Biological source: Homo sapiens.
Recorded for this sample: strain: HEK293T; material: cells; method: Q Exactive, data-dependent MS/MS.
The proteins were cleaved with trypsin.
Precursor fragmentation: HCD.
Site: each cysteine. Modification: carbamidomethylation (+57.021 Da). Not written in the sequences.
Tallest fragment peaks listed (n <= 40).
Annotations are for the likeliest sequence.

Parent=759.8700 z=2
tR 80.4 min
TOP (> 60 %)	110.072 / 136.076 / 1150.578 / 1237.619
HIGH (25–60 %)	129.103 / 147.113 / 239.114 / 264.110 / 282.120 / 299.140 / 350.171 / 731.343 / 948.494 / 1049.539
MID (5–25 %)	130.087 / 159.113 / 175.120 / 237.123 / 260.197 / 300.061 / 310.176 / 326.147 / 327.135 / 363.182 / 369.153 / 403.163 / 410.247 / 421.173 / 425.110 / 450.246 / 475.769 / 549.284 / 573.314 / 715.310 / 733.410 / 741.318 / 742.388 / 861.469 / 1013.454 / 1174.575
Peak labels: 175.120 y1 +R; 363.182 y3 +GM; 549.284 y5 +SV; 733.410 y7 +AI; 861.469 y8 +Q; 948.494 y9 +S; 1049.539 y10 +T; 1150.578 y11 +T; 1237.619 y12 +S; 282.120 b2 +[Carbamyl]-TH; 369.153 b3 +S; 264.110 b2-H2O; 326.147 int HST; 110.072 imm. H
Peptide call: [Carbamyl]-THSTTSQAISVGMR [very high, 99%]
Cleavages seen: 9 of 13
Protein's organism: Homo sapiens
Precursor neutral mass: 1517.725 Da